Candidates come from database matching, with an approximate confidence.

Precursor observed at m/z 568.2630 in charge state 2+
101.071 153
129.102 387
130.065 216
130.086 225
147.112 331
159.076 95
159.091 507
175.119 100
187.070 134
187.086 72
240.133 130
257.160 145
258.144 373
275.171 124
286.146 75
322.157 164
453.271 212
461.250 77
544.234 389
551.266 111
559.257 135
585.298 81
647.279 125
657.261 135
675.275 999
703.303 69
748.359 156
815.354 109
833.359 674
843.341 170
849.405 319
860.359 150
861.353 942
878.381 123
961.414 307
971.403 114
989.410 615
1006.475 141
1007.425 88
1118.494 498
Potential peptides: {"EREEMWQK": "99%"}
Modifications: none
Formula: C48H74N14O16S
Precursor error: -1.2 ppm
Share of listed intensity explained: 71%
Bonds covered: 5 of 7
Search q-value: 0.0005
Neutral mass: 1134.511 Da
Ion assignments:
imm(Q)	101.07
y(1)-H2O	129.10
y(1)-NH3	130.09
y(1)	147.11
imm(W)	159.09
y(2)-H2O	257.16
y(2)-NH3	258.14
y(2)	275.17
y(3)	461.25
b(4)	544.23
p-H2O(2+)	559.26
a(5)	647.28
b(5)-H2O	657.26
b(5)	675.28
a(6)	833.36
b(6)-H2O	843.34
b(6)	861.35
a(7)	961.41
b(7)-H2O	971.40
b(7)	989.41
y(7)	1006.48

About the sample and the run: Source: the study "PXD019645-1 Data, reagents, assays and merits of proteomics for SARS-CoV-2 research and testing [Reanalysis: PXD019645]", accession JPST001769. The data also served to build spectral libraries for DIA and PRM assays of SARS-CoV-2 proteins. The enzyme used for digestion was trypsin. The mass spectrometer used for acquisition was Orbitrap Fusion Lumos.